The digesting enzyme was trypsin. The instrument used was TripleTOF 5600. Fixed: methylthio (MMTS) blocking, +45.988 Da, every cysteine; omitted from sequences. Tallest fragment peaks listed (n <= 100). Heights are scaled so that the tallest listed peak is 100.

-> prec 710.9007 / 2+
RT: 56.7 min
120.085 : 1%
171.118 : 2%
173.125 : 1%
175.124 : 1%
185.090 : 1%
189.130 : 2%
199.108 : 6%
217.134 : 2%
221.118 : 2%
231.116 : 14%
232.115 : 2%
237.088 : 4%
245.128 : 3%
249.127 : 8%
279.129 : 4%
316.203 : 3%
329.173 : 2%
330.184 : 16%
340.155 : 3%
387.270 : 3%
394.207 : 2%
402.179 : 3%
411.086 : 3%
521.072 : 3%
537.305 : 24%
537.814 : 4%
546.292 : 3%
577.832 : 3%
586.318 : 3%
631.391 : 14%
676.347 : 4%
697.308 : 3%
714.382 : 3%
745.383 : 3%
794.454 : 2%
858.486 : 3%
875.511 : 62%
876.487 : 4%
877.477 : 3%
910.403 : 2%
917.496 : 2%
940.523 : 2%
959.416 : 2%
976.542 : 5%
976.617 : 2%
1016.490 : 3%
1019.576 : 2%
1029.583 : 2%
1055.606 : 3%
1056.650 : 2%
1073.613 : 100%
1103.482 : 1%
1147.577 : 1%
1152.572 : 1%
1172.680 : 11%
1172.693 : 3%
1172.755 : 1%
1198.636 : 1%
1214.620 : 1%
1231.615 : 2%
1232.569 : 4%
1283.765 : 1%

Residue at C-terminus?
Arginine (R)

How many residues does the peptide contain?
It contains 12 residues.

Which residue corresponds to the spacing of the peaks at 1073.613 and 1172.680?
Gap 99.067: valine (V), residue mass 99.068.

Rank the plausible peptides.
#1 FTVPTPFPFIVR	0.99

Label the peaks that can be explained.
{"y9": 1073.613, "y7": 875.511, "y9 2+": 537.305, "b3-H2O": 330.184, "y5": 631.391, "b2-H2O": 231.116, "y10": 1172.680, "b2": 249.127, "int. PT": 199.108, "y8": 976.542, "y9 2+ 13C": 537.814, "y7-NH3": 858.486, "int. PF": 245.128, "y3": 387.270, "b5": 546.292, "y10-H2O 2+": 577.832, "y9-H2O": 1055.606, "int. PF-CO": 217.134, "b2-H2O 13C": 232.115}